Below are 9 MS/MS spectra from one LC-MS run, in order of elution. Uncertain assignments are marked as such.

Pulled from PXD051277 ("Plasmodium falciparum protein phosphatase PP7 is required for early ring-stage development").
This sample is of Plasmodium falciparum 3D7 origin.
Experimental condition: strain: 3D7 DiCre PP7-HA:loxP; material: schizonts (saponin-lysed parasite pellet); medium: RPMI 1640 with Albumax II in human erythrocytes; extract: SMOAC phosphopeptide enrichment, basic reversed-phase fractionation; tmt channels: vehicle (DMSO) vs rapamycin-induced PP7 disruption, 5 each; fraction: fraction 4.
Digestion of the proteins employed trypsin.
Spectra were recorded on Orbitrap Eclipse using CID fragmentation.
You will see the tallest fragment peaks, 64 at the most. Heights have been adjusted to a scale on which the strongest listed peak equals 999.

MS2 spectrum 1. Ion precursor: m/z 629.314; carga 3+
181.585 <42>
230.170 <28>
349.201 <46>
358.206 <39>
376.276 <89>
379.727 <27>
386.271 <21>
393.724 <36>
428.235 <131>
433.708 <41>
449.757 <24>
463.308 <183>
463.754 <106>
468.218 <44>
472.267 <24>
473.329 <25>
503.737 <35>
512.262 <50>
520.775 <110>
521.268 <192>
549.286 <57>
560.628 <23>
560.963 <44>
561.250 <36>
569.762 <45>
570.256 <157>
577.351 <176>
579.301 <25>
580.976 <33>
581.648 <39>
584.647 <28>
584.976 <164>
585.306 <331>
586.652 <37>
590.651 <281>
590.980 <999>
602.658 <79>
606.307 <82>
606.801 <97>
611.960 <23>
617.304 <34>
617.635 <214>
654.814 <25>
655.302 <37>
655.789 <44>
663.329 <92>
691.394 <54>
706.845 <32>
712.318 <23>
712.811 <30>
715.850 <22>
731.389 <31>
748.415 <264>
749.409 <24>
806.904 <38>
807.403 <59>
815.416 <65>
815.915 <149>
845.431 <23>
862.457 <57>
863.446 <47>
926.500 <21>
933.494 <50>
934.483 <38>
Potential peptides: {"[TMT6plex]-RQSNAS[Phospho]ANGNNSK[TMT6plex]": "likely, 70%", "[TMT6plex]-RQS[Phospho]NASANGNNSK[TMT6plex]": "unlikely, 30%"}
Localization is not certain.
Ion assignments (top candidate):
  230.17 cleaved tag
  349.20 b4-H2O++
  358.21 b4++
  376.28 y1+
  386.27 b1+
  393.72 b5++
  428.24 b6-H3PO4++
  463.31 y2+
  463.75 b7-H3PO4++
  468.22 b6-H2O++
  503.74 b7-H2O++
  520.78 b8-H3PO4++
  549.29 b9-H3PO4++
  561.25 b8-NH3++
  569.76 b8++
  577.35 y3+
  606.31 b10-H3PO4++
  655.30 b10++
  663.33 b11-H3PO4++
  691.39 y4+
  706.85 b12-H3PO4++
  712.32 b11++
  731.39 y5-NH3+
  748.42 y5+
  845.43 y6-NH3+
  862.46 y6+
  926.50 b7-H3PO4+
  933.49 y7+

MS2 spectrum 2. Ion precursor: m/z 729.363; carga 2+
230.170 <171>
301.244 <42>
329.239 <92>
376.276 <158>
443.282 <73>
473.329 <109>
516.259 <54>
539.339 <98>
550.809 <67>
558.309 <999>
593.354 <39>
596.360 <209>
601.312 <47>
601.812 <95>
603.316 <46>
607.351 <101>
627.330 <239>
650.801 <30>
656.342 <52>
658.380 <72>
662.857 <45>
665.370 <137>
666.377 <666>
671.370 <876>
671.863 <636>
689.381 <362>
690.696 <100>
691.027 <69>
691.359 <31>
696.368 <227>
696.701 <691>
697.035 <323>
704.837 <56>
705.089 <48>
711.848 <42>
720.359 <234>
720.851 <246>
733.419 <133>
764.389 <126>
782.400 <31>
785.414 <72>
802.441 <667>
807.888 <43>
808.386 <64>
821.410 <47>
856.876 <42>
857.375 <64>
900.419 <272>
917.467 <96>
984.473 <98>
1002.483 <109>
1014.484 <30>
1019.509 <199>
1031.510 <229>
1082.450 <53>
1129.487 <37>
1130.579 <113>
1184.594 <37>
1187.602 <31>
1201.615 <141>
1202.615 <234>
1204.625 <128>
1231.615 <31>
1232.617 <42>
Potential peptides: {"[TMT6plex]-VNDS[Phospho]HGYK[TMT6plex]": "confident, 99%"}
PTMs: a TMT 6/10/11-plex tag on the N-terminus, phosphorylation on S4 and a TMT 6/10/11-plex tag on K8 | Elemental formula: C55[13C]8H99N14[15N]2O21P | Theoretical neutral mass: 1456.7117 Da | Share of listed intensity explained: 41%
Ion assignments:
  230.17 cleaved tag
  301.24 a1+
  329.24 b1+
  376.28 y1+
  443.28 b2+
  516.26 y7-H3PO4++
  539.34 y2+
  558.31 b3+
  596.36 y3+
  627.33 b4-H3PO4+
  720.36 precursor-H2O++
  720.85 precursor-NH3++
  733.42 y4+
  764.39 b5-H3PO4+
  802.44 y5-H3PO4+
  821.41 b6-H3PO4+
  900.42 y5+
  917.47 y6-H3PO4+
  984.47 b7-H3PO4+
  1031.51 y7-H3PO4+
  1082.45 b7+
  1129.49 y7+

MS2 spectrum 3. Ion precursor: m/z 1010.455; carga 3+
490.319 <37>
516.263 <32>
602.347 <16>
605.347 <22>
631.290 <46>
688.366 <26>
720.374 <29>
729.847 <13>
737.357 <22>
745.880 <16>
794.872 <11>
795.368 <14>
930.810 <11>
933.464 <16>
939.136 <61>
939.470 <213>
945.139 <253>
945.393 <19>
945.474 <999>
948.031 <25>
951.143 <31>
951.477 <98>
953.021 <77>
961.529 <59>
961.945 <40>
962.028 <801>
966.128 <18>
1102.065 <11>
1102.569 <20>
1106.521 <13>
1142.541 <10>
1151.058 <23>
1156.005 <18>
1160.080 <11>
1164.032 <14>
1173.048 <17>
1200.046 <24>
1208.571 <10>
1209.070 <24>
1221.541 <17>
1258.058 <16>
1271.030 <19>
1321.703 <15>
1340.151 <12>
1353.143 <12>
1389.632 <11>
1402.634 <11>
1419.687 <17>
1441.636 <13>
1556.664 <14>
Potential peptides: {"[TMT6plex]-NGDDNK[TMT6plex]S[Phospho]GDDNK[TMT6plex]S[Phospho]DDDNK[TMT6plex]": "probable, 90%"}
PTMs: a TMT 6/10/11-plex tag on the N-terminus, a TMT 6/10/11-plex tag on K6, phosphorylation on S7, a TMT 6/10/11-plex tag on K12, phosphorylation on S13 and a TMT 6/10/11-plex tag on K18 | Elemental formula: C104[13C]16H195N29[15N]4O53P2 | Theoretical neutral mass: 3028.3471 Da | Share of listed intensity explained: 13%
Ion assignments:
  490.32 y2+
  516.26 b3+
  605.35 y3+
  631.29 b4+
  688.37 y8-H3PO4++
  720.37 y4+
  729.85 b10-H3PO4++
  737.36 y8++
  745.88 y9-H3PO4++
  794.87 y9++
  795.37 y9++ 13C
  1106.52 b14-H3PO4++
  1151.06 y14-H3PO4++
  1164.03 b15-H3PO4++
  1200.05 y14++
  1208.57 y15-H3PO4++
  1209.07 y15-H3PO4++ 13C
  1221.54 b16-H3PO4++
  1441.64 b9+
  1556.66 b10+

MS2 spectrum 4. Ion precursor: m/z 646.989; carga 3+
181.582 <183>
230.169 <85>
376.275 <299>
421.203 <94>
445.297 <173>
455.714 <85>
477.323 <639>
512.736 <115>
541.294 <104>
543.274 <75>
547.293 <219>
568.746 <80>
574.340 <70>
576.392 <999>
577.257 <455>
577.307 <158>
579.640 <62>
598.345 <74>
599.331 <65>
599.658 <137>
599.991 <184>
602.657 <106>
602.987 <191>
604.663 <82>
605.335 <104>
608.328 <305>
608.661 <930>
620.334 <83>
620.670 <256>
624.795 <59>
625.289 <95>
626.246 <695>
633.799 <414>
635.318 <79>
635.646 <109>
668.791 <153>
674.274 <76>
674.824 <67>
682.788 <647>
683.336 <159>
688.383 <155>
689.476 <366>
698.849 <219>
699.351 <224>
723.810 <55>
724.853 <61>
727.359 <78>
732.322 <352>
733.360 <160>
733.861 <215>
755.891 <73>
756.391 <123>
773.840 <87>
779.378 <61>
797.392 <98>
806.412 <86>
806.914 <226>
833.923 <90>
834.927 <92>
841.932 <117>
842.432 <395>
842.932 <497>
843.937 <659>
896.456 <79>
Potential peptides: {"[TMT6plex]-TSEYSVTRNES[Phospho]K[TMT6plex]": "probable, 90%"}
PTMs: a TMT 6/10/11-plex tag on the N-terminus, phosphorylation on S11 and a TMT 6/10/11-plex tag on K12 | Elemental formula: C73[13C]8H134N19[15N]2O31P | Theoretical neutral mass: 1937.9501 Da | Share of listed intensity explained: 19%
Ion assignments:
  230.17 cleaved tag
  376.28 y1+
  445.30 y2-H3PO4+
  543.27 y2+
  547.29 b3+
  574.34 y3-H3PO4+
  577.31 b8++
  688.38 y4-H3PO4+
  698.85 b10++
  699.35 b10++ 13C
  733.36 b11-H3PO4++
  733.86 b11-H3PO4++ 13C
  755.89 y11-H3PO4++
  756.39 y11-H3PO4++ 13C
  773.84 b11-NH3++
  779.38 b5-H2O+
  797.39 b5+
  896.46 b6+

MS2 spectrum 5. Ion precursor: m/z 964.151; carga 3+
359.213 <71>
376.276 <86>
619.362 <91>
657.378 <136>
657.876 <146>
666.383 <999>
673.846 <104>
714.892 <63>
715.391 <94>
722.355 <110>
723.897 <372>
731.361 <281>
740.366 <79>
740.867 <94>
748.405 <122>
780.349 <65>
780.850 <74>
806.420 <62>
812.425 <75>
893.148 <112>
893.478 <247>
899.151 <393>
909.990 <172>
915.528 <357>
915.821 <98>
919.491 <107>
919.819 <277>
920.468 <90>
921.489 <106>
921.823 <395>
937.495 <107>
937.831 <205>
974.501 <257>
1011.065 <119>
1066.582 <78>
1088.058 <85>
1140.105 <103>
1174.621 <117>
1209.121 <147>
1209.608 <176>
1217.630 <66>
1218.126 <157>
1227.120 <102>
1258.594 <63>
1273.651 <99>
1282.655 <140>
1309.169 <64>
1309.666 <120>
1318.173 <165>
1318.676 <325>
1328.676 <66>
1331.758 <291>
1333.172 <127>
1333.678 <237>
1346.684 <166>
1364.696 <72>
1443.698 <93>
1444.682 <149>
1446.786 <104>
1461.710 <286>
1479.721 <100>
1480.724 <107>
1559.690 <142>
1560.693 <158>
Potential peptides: {"[TMT6plex]-ESS[Phospho]EETK[TMT6plex]DDK[TMT6plex]PEENEK[TMT6plex]": "possible, 50%", "[TMT6plex]-ES[Phospho]SEETK[TMT6plex]DDK[TMT6plex]PEENEK[TMT6plex]": "unlikely, 35%"}
Localization is not certain.
Ion assignments (top candidate):
  359.21 b1+
  376.28 y1+
  619.36 y3+
  657.38 y7-H2O++
  657.88 y7-NH3++
  666.38 y7++
  673.85 b8-H3PO4++
  714.89 y8-H2O++
  715.39 y8-H2O++ 13C
  723.90 y8++
  731.36 b9-H3PO4++
  748.41 y4+
  780.35 b9++
  780.85 b9++ 13C
  909.99 b10-H3PO4++
  974.50 y6+
  1066.58 y12-NH3++
  1217.63 y15-H3PO4++
  1218.13 y15-H3PO4++ 13C
  1331.76 y7+
  1346.68 b8-H3PO4+
  1446.79 y8+
  1461.71 b9-H3PO4+
  1559.69 b9+
  1560.69 b9+ 13C

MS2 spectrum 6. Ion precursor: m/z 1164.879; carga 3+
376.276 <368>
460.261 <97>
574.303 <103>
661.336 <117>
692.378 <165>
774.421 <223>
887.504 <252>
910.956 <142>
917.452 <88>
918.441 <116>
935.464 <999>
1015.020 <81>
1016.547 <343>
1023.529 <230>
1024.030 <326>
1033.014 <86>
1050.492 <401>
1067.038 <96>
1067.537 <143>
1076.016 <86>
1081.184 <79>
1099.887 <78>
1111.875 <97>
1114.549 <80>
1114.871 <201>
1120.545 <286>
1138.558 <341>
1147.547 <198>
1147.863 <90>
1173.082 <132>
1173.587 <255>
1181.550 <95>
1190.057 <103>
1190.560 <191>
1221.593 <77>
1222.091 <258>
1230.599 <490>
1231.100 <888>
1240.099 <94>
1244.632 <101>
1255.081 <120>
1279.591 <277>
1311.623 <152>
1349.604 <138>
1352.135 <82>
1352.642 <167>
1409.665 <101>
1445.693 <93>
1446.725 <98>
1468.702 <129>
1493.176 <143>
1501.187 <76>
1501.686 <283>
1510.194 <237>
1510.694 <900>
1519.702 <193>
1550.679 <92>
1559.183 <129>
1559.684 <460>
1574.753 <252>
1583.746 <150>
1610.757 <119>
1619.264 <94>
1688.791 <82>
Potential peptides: {"[TMT6plex]-TENSLLENNSNENK[TMT6plex]SET[Phospho]DNENSDK[TMT6plex]": "likely, 70%", "[TMT6plex]-TENSLLENNSNENK[TMT6plex]S[Phospho]ETDNENSDK[TMT6plex]": "unlikely, 30%"}
Localization is not certain.
Ion assignments (top candidate):
  376.28 y1+
  460.26 b2+
  574.30 b3+
  661.34 b4+
  692.38 y4+
  774.42 b5+
  887.50 b6+
  910.96 y12-H3PO4++
  917.45 y6-H2O+
  918.44 y6-NH3+
  935.46 y6+
  1015.02 b14-NH3++
  1016.55 b7+
  1023.53 b14++
  1024.03 b14++ 13C
  1050.49 y7+
  1067.04 b15++
  1067.54 b15++ 13C
  1076.02 y15-H3PO4++
  1173.08 b17-H3PO4++
  1173.59 b17-H3PO4++ 13C
  1190.06 y17-H3PO4++
  1190.56 y17-H3PO4++ 13C
  1230.60 b18-H3PO4++
  1231.10 b18-H3PO4++ 13C
  1244.63 b9+
  1279.59 b18++
  1349.60 y10-H3PO4+
  1352.14 b20-H3PO4++
  1352.64 b20-H3PO4++ 13C
  1510.19 b23-H3PO4++
  1550.68 b23-NH3++
  1559.18 b23++
  1559.68 b23++ 13C
  1574.75 b12+
  1688.79 b13+

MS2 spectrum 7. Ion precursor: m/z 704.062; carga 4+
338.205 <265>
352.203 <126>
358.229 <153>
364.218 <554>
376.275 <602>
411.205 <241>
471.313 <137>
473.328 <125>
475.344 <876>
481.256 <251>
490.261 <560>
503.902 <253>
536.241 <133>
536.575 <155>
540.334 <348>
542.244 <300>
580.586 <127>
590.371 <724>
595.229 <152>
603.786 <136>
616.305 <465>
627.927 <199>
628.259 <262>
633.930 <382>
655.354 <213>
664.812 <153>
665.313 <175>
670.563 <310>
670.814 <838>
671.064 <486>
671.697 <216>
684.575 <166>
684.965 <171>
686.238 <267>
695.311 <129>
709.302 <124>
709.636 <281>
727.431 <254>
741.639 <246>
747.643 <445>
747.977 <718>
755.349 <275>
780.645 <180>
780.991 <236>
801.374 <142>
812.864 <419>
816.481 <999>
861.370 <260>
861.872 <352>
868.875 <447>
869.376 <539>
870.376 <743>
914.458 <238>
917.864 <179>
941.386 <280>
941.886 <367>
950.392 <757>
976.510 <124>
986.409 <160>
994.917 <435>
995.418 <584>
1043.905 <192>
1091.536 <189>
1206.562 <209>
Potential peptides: {"[TMT6plex]-QIS[Phospho]YLC[Carbamidomethyl]DDYDHDHDHDVK[TMT6plex]": "confident, 99%"}
PTMs: a TMT 6/10/11-plex tag on the N-terminus, phosphorylation on S3, carbamidomethylation on C6 and a TMT 6/10/11-plex tag on K18 | Elemental formula: C112[13C]8H176N29[15N]2O43PS | Theoretical neutral mass: 2812.2206 Da | Share of listed intensity explained: 68%
Ion assignments:
  358.23 b1+
  364.22 y4++
  376.28 y1+
  411.21 y8+++
  471.31 b2+
  475.34 y2+
  481.26 y6-H2O++
  490.26 y6++
  503.90 y10+++
  540.33 b3-H3PO4+
  542.24 y11+++
  580.59 y12+++
  590.37 y3+
  616.31 y8++
  633.93 y13+++
  664.81 y9-H2O++
  665.31 y9-H2O++ 13C
  727.43 y4+
  755.35 y10++
  801.37 b4+
  812.86 y11++
  816.48 b5-H3PO4+
  861.37 y12-H2O++
  861.87 y12-NH3++
  868.88 b12-H3PO4++
  869.38 b12-H3PO4++ 13C
  870.38 y12++
  914.46 b5+
  917.86 b12++
  941.39 y13-H2O++
  941.89 y13-NH3++
  950.39 y13++
  976.51 b6-H3PO4+
  994.92 b14-H3PO4++
  995.42 b14-H3PO4++ 13C
  1043.91 b14++
  1091.54 b7-H3PO4+
  1206.56 b8-H3PO4+

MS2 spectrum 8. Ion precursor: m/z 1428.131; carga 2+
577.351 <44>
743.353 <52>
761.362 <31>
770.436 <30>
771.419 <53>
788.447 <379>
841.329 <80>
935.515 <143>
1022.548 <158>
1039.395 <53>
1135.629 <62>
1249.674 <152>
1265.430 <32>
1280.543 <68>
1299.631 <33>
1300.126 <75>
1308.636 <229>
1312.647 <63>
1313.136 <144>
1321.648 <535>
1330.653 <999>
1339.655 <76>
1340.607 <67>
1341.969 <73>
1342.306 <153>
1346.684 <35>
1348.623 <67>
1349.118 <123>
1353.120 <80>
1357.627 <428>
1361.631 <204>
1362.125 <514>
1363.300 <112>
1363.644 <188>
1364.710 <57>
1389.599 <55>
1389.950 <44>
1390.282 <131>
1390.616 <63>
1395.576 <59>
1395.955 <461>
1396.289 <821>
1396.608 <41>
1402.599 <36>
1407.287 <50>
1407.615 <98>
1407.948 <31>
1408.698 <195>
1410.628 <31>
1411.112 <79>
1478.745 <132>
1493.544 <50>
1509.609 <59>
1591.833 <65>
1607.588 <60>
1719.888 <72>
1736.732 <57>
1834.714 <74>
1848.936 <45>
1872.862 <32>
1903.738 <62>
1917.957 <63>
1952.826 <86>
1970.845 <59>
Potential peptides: {"[TMT6plex]-NTS[Phospho]NDS[Phospho]EQINNNLSFPNSNK[TMT6plex]": "likely, 65%", "[TMT6plex]-NT[Phospho]SNDS[Phospho]EQINNNLSFPNSNK[TMT6plex]": "unlikely, 35%"}
Localization is not certain.
Ion assignments (top candidate):
  577.35 y3+
  743.35 b5-H3PO4+
  770.44 y5-H2O+
  771.42 y5-NH3+
  788.45 y5+
  841.33 b5+
  935.52 y6+
  1022.55 y7+
  1039.40 b7-H3PO4+
  1135.63 y8+
  1249.67 y9+
  1265.43 b8+
  1280.54 b9-H3PO4+
  1346.68 y10-NH3+
  1903.74 b14-NH3+

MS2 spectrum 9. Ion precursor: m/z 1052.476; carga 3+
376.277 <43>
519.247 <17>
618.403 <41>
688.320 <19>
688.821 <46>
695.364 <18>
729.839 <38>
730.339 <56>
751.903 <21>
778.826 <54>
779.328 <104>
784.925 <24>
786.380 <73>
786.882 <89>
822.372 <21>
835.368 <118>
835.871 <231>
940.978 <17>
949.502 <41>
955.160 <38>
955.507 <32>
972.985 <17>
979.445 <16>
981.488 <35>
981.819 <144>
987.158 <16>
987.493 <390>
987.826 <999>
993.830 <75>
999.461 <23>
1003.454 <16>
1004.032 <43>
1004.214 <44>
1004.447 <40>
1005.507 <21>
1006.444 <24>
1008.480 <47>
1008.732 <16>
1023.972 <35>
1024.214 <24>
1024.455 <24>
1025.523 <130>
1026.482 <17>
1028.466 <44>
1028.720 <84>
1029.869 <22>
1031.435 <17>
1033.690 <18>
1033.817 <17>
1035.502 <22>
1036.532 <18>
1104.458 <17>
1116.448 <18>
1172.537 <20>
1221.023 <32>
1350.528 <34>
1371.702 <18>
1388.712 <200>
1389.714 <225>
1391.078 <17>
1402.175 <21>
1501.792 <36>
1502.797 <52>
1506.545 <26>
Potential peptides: {"[TMT6plex]-C[Carbamidomethyl]ESSFYRS[Phospho]FT[Phospho]LPENVSEDEIK[TMT6plex]": "unlikely, 25%", "[TMT6plex]-C[Carbamidomethyl]ES[Phospho]SFYRSFT[Phospho]LPENVSEDEIK[TMT6plex]": "unlikely, 25%", "[TMT6plex]-C[Carbamidomethyl]ESS[Phospho]FYRSFT[Phospho]LPENVSEDEIK[TMT6plex]": "unlikely, 20%", "[TMT6plex]-C[Carbamidomethyl]ES[Phospho]SFYRS[Phospho]FTLPENVSEDEIK[TMT6plex]": "unlikely, 10%"}
Localization is not certain.
Ion assignments (top candidate):
  376.28 y1+
  519.25 b2+
  618.40 y3+
  688.32 b9-H3PO4++
  778.83 b10-H3PO4++
  822.37 b5-H2O+
  835.37 b11-H3PO4++
  835.87 b11-H3PO4++ 13C
  949.50 y6+
  1003.45 b6+
  1371.70 y10-NH3+
  1388.71 y10+
  1389.71 y10+ 13C
  1501.79 y11+
  1502.80 y11+ 13C